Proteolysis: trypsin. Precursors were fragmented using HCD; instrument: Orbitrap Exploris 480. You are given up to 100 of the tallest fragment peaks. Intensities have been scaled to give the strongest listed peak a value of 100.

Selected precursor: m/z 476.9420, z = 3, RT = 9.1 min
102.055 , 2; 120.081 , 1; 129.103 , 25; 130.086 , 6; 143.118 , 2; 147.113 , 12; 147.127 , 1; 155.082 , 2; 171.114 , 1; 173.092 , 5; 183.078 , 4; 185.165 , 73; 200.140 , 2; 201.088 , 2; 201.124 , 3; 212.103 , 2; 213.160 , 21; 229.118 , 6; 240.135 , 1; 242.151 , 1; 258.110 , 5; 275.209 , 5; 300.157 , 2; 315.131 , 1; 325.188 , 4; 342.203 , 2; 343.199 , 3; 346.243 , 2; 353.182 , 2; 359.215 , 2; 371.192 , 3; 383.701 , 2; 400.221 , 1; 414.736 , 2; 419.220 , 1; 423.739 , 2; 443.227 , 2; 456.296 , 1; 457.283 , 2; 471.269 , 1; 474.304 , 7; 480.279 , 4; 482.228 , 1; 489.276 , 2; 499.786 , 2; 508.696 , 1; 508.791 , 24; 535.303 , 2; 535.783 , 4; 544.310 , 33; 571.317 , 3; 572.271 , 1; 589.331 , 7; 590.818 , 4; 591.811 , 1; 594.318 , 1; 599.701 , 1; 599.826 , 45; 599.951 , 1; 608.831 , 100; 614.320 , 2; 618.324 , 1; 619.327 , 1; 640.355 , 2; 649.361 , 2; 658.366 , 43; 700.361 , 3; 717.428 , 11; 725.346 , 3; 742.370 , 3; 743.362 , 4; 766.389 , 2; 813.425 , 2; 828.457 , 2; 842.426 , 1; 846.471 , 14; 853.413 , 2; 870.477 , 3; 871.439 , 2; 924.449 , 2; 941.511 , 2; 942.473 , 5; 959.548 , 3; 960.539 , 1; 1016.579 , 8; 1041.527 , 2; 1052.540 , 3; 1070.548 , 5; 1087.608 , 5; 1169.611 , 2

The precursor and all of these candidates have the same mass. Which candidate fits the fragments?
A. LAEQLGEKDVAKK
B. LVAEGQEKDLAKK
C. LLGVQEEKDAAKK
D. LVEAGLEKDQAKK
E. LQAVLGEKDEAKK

Answer: D (LVEAGLEKDQAKK).

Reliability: 0.99
Annotated peaks: imm(E) 102.055; y1-H2O 129.103; y1-NH3 130.086; GL-CO internal 143.118; y1 147.113; GL internal 171.114; EA-CO internal 173.092; EA-H2O internal 183.078; a2 185.165; AK internal 200.140; EA internal 201.088; VE-CO internal 201.124; b2 213.160; VE internal 229.118; AGL internal 242.151; EAG internal 258.110; y2 275.209; VEA internal 300.157; DQA internal 315.131; b3 342.203; y3 346.243; y6(2+) 359.215; EAGL internal 371.192; y7-H2O(2+) 414.736; y7(2+) 423.739; KDQA internal 443.227; y4-H2O 456.296; precursor-NH3(3+) 471.269; y4 474.304; y8(2+) 480.279; y9-H2O(2+) 499.786; y9(2+) 508.791; y10-H2O(2+) 535.303; y10(2+) 544.310; y5-H2O 571.317; y5 589.331; y11-H2O(2+) 599.826; y11(2+) 608.831; y12-H2O(2+) 649.361; y12(2+) 658.366; y6 717.428; y7-H2O 828.457; y7 846.471; y8 959.548; y9 1016.579; y10 1087.608